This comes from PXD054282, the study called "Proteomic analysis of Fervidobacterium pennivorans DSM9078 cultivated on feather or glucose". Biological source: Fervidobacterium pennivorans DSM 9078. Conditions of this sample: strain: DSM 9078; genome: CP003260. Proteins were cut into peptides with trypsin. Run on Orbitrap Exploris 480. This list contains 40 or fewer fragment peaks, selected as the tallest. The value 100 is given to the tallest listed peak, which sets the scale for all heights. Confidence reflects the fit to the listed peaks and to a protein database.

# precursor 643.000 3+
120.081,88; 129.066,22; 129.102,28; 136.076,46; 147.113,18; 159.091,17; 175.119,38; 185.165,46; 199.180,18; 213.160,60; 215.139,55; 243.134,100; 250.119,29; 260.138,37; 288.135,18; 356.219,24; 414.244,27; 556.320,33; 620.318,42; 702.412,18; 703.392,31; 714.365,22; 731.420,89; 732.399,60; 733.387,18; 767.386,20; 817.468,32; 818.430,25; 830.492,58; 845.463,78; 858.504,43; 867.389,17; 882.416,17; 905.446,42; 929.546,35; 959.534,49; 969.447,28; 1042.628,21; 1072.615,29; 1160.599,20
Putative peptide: NRLNFSLLSDFGGM[Oxidation]IAR, 0.90
Cleavages seen: 6 of 16 | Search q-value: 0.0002 | Protein match: Peroxiredoxin (Ferpe_0763, H9UBI7) | Location: 82-98 | Organism: Fervidobacterium pennivorans | Order not fixed by the main ion series: N1-L7, G12-A16
What each peak is: y1 +R at 175.119, y6 at 620.318, y7 +F at 767.386, y8 +D at 882.416, y9 +S at 969.447, b7 at 845.463, b10 +LSD at 1160.599, y6-CH4SO at 556.320, y7-CH4SO at 703.392, y9-CH4SO at 905.446, b6-H2O at 714.365, a7 at 817.468, F immonium at 120.081